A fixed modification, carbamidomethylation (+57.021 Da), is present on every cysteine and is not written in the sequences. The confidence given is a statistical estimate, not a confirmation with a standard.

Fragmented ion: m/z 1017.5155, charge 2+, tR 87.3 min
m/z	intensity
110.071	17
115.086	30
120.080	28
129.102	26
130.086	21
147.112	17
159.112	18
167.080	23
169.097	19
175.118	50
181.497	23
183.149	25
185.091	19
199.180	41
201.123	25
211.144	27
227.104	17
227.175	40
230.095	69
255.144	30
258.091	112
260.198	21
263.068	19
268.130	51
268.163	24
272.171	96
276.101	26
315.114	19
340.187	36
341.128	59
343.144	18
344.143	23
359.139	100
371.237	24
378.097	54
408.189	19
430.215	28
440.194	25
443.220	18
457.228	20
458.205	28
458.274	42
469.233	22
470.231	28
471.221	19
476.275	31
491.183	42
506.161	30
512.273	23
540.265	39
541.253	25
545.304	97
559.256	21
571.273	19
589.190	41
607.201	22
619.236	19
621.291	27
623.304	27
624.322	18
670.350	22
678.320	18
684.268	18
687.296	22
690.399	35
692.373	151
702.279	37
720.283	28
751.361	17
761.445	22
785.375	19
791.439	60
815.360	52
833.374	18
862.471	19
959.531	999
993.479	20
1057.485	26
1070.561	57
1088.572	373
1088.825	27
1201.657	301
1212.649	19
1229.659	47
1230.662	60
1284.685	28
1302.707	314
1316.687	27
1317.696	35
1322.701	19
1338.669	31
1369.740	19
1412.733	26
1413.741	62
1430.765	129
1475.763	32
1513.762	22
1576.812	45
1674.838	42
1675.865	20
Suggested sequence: LLDDM[+15.9949]QTLEPAVFSSVPR
Confidence: 99%
Other contenders: none in contention
Error: +1.2 ppm
Explained intensity: 63%
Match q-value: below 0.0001
Taxon: Toxoplasma gondii
Observed mass: 2033.016 Da
Explained peaks:
  120.08 immonium F
  169.10 internal PA
  175.12 y1+
  199.18 a2+
  227.10 internal EP
  227.18 b2+
  255.14 y2-NH3+
  263.07 internal DM[+15.9949]
  268.16 internal PAV
  272.17 y2+
  276.10 internal M[+15.9949]Q
  340.19 internal LEP
  344.14 internal LDD
  371.24 y3+
  378.10 internal DDM[+15.9949]
  457.23 b4+
  458.27 y4+
  491.18 internal LDDM[+15.9949]
  540.27 b5-CH4SO+
  545.30 y5+
  692.37 y6+
  791.44 y7+
  815.36 b7-H2O+
  833.37 b7+
  862.47 y8+
  959.53 y9+
  1057.49 b9-H2O+
  1070.56 y10-H2O+
  1088.57 y10+
  1201.66 y11+
  1284.69 y12-H2O+
  1302.71 y12+
  1413.74 y13-NH3+
  1430.77 y13+

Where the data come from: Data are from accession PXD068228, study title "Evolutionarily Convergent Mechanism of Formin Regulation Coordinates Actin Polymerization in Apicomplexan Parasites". Sample species: Toxoplasma gondii ME49. For digestion, trypsin was used. For these measurements the instrument was Orbitrap Eclipse.